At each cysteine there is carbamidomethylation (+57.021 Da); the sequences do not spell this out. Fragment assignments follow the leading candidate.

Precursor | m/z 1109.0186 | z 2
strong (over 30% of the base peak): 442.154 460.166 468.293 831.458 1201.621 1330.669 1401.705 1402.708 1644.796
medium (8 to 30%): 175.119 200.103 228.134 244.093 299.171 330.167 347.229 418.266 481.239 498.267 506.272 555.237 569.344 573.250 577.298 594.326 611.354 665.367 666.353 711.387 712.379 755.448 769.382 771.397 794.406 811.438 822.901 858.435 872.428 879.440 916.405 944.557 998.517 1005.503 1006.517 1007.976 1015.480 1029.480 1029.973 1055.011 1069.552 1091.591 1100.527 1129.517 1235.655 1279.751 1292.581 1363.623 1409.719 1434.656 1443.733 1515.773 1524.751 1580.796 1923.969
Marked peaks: [(244.093, "b2"), (330.167, "int. SEL"), (442.154, "b4-H2O"), (460.166, "b4"), (555.237, "b5-H2O"), (573.250, "b5"), (822.901, "y15++"), (879.440, "y16++"), (916.405, "y8"), (1015.480, "y9"), (1129.517, "y10"), (1292.581, "y11"), (1363.623, "y12"), (1434.656, "y13"), (1580.796, "y15-CH4SO"), (1644.796, "y15")]
Candidate: NESELPIAAYNVSGEYSM[+15.9949]VK
Probability correct: 90%
PTMs: oxidation on M18; Error: -3.6 ppm; Matched intensity: 34%; Backbone bonds with an ion: 9 of 19; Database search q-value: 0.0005; Order not shown by the fragments: N1-E2, S3-E4, P6-I7, S13-K20

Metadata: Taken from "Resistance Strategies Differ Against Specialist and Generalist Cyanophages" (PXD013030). Sample details: organism: Synechococcus; treatment: cyanophage infection. The proteins had been digested by trypsin. Setup: Q Exactive, HCD.